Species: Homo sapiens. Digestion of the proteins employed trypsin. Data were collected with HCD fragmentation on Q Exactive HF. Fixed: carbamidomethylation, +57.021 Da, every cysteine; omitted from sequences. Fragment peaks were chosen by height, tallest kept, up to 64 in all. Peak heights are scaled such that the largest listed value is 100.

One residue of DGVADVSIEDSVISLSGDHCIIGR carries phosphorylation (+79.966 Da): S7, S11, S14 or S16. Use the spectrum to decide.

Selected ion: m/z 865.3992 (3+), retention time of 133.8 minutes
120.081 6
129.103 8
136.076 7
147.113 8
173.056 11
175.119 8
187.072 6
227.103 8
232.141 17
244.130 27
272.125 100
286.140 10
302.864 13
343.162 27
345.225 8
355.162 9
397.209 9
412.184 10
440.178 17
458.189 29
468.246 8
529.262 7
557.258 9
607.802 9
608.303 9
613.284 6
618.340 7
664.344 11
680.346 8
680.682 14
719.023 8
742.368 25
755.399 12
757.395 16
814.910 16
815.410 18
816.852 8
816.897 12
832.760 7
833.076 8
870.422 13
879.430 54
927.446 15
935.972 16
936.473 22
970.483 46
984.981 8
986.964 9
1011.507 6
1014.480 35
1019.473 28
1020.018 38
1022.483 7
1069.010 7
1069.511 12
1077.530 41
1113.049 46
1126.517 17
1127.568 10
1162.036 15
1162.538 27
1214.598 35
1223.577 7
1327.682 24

Ion evidence (y14++ at 757.395, y15++ at 814.910 and y16++ at 879.430) fits S7, not S11. Checked against y16++ at 879.430, y11 at 1214.598 and y12 at 1327.682: S7 fits, no fit for S14. Checked against y16++ at 879.430, y9 at 1014.480 and y11 at 1214.598: S7 fits, no fit for S16. DGVADVS(+79.97)IEDSVISLSGDHCIIGR, modified at S7.

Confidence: 0.99
Peak annotations: y1 at 175.12; y2 at 232.14; y3 at 345.23; y5 at 618.34; y6 at 755.40; y7 at 870.42; y8 at 927.45; y9 at 1014.48; y10 at 1127.57; y11 at 1214.60; y11++ at 607.80; y12 at 1327.68; y12++ at 664.34; y14++ at 757.40; y15++ at 814.91; y16++ at 879.43; y17++ at 935.97; y18++ at 1019.47; y19++ at 1069.01; y20++ at 1126.52; y21++ at 1162.04; b2 at 173.06; b3 at 272.13; b4 at 343.16; b5 at 458.19; b6 at 557.26; y18-H3PO4++ at 970.48; y19-H3PO4++ at 1020.02; y20-H3PO4++ at 1077.53; y21-H3PO4++ at 1113.05; b5-H2O at 440.18; a3 at 244.13; a6 at 529.26; AD internal at 187.07; VAD internal at 286.14; y11++ M+1 at 608.30; y15++ M+1 at 815.41; y17++ M+1 at 936.47; y19++ M+1 at 1069.51; y21++ M+1 at 1162.54